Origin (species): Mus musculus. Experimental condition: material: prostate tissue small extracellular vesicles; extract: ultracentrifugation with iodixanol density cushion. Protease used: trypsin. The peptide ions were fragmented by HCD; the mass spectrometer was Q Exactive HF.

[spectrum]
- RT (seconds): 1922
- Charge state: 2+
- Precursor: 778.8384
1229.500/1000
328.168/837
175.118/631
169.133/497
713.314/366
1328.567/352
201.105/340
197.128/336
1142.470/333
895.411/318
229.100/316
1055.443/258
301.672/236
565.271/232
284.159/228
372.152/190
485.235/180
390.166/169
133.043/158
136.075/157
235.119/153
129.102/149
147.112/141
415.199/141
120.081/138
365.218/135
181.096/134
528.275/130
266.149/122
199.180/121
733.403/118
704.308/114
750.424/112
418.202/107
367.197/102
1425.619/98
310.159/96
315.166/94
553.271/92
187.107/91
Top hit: MPVSSC[+57.0215]GC[+57.0215]IFQDR, confident, 99%
Chemical formula: C63H101N19O21S3 | Theoretical neutral mass: 1555.6582 Da | Share of listed intensity explained: 75% | Protein: Mucin-2 (Fcgbpl1, E9PVG8) | Position in protein: 378-390 | Measured neutral mass: 1555.662 Da | Specificity: one end was not made by the enzyme
Identified fragments:
  120.081 immonium F
  133.043 immonium C(cam)
  169.133 internal-PV-CO
  175.118 y1
  187.107 internal-VS
  197.128 internal-PV
  201.105 a2
  229.100 b2
  266.149 internal-PVS-H2O
  284.159 internal-PVS
  310.159 b3-H2O
  328.168 b3
  415.199 b4
  418.202 y3
  565.271 y4
  704.308 y12-H2O 2+
  713.314 y12 2+
  895.411 y7
  1055.443 y8
  1142.470 y9
  1229.500 y10
  1328.567 y11
  1425.619 y12